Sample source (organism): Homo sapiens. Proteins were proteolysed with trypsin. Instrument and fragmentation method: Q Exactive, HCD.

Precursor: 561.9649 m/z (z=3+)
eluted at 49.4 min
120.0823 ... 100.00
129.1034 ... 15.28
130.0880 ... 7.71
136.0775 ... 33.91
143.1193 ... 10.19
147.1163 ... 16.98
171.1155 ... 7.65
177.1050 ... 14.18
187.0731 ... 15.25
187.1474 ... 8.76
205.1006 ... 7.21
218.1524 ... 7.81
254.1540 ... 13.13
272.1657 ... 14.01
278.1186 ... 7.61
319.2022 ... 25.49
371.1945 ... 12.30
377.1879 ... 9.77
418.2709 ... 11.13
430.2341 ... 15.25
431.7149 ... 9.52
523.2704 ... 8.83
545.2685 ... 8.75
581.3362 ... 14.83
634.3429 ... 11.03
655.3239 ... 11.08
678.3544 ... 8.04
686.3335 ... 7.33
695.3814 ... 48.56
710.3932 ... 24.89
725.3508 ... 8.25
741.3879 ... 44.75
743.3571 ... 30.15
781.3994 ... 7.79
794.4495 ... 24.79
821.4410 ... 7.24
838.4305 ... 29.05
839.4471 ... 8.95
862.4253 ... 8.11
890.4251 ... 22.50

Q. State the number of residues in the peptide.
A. A total of 16 residues.

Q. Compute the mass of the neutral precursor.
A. 1682.873 Da, which is the difference m/z − 1.00728 multiplied by 3.

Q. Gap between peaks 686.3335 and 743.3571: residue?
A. The gap comes to 57.0236. The residue that fits is glycine (G), residue mass 57.0215.

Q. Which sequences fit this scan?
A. AGHSLGYGFVNYVTAK
Confidence: secure
Not ruled out: none in contention

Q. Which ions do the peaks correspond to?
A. 120.0823 is imm(F) | 129.1034 is y1-H2O+ | 130.0880 is y1-NH3+ | 136.0775 is imm(Y) | 143.1193 is LG-CO internal | 147.1163 is y1+ | 171.1155 is LG internal | 177.1050 is GF-CO internal | 205.1006 is GF internal | 218.1524 is y2+ | 254.1540 is VTA-H2O internal | 272.1657 is VTA internal | 278.1186 is NY internal | 319.2022 is y3+ | 377.1879 is VNY internal | 418.2709 is y4+ | 523.2704 is b6+ | 581.3362 is y5+ | 678.3544 is y6-NH3+ | 686.3335 is b7+ | 695.3814 is y6+ | 725.3508 is b8-H2O+ | 743.3571 is b8+ | 794.4495 is y7+ | 862.4253 is a9+ | 890.4251 is b9+

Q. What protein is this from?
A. ELAV-like protein 1 (ELAVL1, Q15717), residues 57 to 72.

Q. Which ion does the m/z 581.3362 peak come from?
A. m/z 581.3362 corresponds to y5+, i.e. the last 5 residues (YVTAK), charge 1+.

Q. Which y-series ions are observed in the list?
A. y1, y2, y3, y4, y5, y6 and y7.